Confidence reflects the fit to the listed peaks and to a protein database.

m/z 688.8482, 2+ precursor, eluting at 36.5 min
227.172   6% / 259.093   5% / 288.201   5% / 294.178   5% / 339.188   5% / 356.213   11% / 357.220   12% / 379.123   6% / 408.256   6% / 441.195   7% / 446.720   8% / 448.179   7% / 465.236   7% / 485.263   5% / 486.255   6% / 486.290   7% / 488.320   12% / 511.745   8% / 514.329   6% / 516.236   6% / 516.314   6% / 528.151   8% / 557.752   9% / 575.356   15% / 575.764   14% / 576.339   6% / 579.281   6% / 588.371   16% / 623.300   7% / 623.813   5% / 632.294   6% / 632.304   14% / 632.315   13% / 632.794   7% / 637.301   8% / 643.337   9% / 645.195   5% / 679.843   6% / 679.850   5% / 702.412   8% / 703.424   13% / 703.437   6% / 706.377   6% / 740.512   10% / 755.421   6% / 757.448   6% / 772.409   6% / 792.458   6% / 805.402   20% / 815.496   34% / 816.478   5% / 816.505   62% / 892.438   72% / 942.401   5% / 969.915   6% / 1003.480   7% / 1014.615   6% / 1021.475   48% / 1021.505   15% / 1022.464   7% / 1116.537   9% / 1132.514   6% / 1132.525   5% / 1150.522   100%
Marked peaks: 227.172 -> b2 | 259.093 -> int. EE | 288.201 -> y2 | 356.213 -> b3 | 446.720 -> y8(2+) | 485.263 -> b4 | 488.320 -> y4 | 575.356 -> y5 | 575.764 -> y10(2+) | 623.300 -> y11-H2O(2+) | 632.304 -> y11(2+) | 679.843 -> parent-H2O(2+) | 805.402 -> y7 | 892.438 -> y8 | 1003.480 -> y9-H2O | 1021.475 -> y9 | 1132.514 -> y10-H2O | 1150.522 -> y10
Ranked matches:
#1 ILEESDDSSLIR	almost certain
PTMs: none | Monoisotopic mass: 1375.6831 Da | Precursor error: -0.9 ppm | Share of listed intensity explained: 47% | Cleavages seen: 8 of 11 | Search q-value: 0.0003

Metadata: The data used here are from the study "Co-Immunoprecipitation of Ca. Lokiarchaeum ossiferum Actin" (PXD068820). Organism(s): Candidatus Lokiarchaeum ossiferum. The sample: material: formaldehyde-crosslinked cell lysate; treatment: anti-Lokiactin antibody pull-down; extract: immunoprecipitation, on-bead digest. Digest: trypsin. Tandem mass spectra were obtained on timsTOF HT.